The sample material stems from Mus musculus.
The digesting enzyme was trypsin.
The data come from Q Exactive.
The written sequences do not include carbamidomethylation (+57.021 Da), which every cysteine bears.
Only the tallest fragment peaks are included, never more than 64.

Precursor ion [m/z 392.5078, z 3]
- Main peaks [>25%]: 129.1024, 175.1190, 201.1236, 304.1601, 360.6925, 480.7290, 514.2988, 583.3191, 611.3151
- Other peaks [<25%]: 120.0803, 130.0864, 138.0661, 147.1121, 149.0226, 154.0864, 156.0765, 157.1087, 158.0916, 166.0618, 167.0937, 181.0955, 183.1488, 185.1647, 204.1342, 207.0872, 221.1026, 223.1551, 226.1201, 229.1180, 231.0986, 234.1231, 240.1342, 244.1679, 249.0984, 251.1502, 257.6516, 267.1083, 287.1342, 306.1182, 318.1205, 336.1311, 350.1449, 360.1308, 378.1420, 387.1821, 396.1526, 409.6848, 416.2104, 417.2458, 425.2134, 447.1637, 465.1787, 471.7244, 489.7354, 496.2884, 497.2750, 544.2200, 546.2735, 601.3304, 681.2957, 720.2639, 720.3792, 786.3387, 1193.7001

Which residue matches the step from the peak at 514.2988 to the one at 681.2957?
Observed difference: 166.9969. Matching residue: serine (S) with phosphorylation. Residue mass: 166.9984.

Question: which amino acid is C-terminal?
Arginine [R].

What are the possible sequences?
- VEEHS(ph)PLER | confident, 99%

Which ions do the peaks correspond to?
157.1087 = y1-18, 158.0916 = y1-17, 175.1190 = y1, 201.1236 = a2, 229.1180 = b2, 249.0984 = EH-18 internal, 257.6516 = y4^2, 267.1083 = EH internal, 287.1342 = y2-17, 304.1601 = y2, 360.1308 = S(ph)PL-18 internal, 360.6925 = y6-98^2, 378.1420 = S(ph)PL internal, 396.1526 = EEH internal, 409.6848 = y6^2, 417.2458 = y3, 425.2134 = y7-98^2, 489.7354 = y8-98^2, 496.2884 = y4-18, 497.2750 = y4-17, 514.2988 = y4, 583.3191 = y5-98, 681.2957 = y5, 720.3792 = y6-98